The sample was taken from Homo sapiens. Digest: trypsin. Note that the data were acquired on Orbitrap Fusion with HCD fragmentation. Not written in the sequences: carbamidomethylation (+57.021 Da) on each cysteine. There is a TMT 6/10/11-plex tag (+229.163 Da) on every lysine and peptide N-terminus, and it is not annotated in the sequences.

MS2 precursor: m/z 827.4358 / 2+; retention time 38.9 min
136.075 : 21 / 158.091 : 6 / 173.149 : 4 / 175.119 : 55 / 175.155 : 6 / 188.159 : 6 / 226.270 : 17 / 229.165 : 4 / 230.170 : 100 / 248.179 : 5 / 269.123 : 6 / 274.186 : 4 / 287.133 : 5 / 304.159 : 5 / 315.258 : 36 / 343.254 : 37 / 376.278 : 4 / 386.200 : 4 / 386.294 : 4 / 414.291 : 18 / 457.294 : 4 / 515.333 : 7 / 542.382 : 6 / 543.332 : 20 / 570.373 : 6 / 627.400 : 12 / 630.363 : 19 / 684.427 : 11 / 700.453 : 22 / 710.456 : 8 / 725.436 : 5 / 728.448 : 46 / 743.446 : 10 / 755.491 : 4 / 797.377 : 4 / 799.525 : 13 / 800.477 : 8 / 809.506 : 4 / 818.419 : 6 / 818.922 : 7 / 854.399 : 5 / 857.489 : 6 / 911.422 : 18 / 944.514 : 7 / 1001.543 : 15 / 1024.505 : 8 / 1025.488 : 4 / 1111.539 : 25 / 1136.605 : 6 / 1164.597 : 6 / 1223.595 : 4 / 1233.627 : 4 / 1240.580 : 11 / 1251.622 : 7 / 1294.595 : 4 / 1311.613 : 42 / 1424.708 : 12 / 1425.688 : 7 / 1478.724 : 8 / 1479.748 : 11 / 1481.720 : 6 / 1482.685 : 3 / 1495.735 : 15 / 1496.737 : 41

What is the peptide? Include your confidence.
IAESLGGSGYSVER
Match confidence: very high, 99%

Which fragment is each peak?
mz,ion
136.075,imm(Y)
158.091,y1-NH3
175.119,y1
230.170,whole tag
287.133,y2-NH3
304.159,y2
315.258,a1
343.254,b1
386.200,y3-NH3
386.294,a2
414.291,b2
515.333,a3
543.332,b3
630.363,b4
725.436,b5-H2O
743.446,b5
797.377,y7
800.477,b6
818.419,p-H2O++
818.922,p-NH3++
854.399,y8
857.489,b7
911.422,y9
944.514,b8
1001.543,b9
1024.505,y10
1111.539,y11
1136.605,a10
1164.597,b10
1233.627,b11-H2O
1240.580,y12
1251.622,b11
1294.595,y13-NH3
1311.613,y13
1479.748,b13